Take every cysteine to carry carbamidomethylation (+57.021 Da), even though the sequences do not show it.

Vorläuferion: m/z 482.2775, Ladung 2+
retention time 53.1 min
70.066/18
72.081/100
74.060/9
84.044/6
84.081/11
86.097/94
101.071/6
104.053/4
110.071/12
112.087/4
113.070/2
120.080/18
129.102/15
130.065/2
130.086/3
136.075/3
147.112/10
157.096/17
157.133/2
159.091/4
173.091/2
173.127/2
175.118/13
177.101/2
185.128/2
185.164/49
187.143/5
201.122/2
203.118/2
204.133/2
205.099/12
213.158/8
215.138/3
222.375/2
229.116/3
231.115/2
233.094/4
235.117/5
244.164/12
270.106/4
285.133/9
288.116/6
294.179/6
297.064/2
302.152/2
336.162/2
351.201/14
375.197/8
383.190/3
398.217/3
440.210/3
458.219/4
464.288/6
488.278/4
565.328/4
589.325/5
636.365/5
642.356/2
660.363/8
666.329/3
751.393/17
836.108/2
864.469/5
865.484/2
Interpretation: VLDATLGFK
Estimated confidence: confident, 99%
Mods: none | Molecular formula: C45H74N10O13 | Precursor error: -3.4 ppm | Cleavages seen: 8 of 8 | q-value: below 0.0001 | Source protein: PD-(D/E)XK endonuclease-like domain-containing protein (NITMOv2_2265, A0A0K2GCJ3) | Location: 592-600 | Precursor neutral mass: 962.540 Da | Stretches of unproven order: none
Annotation: 72.081 -> imm. V; 74.060 -> imm. T; 84.081 -> imm. K-NH3; 86.097 -> imm. L/I; 120.080 -> imm. F; 129.102 -> y1-H2O; 130.086 -> y1-NH3; 147.112 -> y1; 173.091 -> AT internal; 185.164 -> a2; 187.143 -> TL-CO internal; 201.122 -> LD-CO internal; 213.158 -> b2; 215.138 -> TL internal; 229.116 -> LD internal; 270.106 -> DAT-H2O internal; 288.116 -> DAT internal; 294.179 -> y2; 351.201 -> y3; 464.288 -> y4; 565.328 -> y5; 636.365 -> y6; 751.393 -> y7; 864.469 -> y8
Probably co-isolated: FHLGQTVATIAER (3+), giving 175.118 -> y1; 285.133 -> b2; 375.197 -> y3; 398.217 -> b3; 488.278 -> y4; 589.325 -> y5; 660.363 -> y6

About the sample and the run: The sample comes from Nitrospira moscoviensis. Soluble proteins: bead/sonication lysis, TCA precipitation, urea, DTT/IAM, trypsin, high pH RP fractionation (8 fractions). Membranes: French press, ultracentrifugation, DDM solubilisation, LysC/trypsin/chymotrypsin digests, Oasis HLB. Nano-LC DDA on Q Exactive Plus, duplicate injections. The sample: run type: fraction series; strain: M-1; genome: NZ_CP011801.1; material: cells; medium: NOB mineral salts medium with nitrite; setting: membrane bioreactor, steady state; extract: soluble protein fraction, high pH reversed-phase fractionated; fraction: high pH fraction 6. For digestion, trypsin was used.